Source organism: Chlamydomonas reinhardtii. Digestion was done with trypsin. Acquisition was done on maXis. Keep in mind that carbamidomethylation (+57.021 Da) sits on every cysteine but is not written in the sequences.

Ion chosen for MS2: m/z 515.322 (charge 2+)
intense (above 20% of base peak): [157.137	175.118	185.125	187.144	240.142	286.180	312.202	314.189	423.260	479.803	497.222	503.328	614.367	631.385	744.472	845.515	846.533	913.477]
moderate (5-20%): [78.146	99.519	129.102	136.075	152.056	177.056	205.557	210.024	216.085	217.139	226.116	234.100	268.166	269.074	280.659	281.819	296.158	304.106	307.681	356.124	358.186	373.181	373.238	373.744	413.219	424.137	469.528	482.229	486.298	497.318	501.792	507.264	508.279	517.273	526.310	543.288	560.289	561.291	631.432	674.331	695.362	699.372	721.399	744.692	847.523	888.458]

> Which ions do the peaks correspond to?
175.118 [y1], 503.328 [y4], 631.385 [y5], 744.472 [y6], 845.515 [y7], 423.260 [y7 2+], 479.803 [y8 2+], 185.125 [b2], 286.180 [b3], 486.298 [y4-NH3], 614.367 [y5-NH3], 307.681 [y5-NH3 2+], 268.166 [b3-H2O]

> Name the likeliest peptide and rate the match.
#1 ALTLQSLKR [99%]

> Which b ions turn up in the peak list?
b2 and b3.

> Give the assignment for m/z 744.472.
Ion: y6. m/z: 744.472. Corresponds to the last 6 residues (LQSLKR), charge 1+.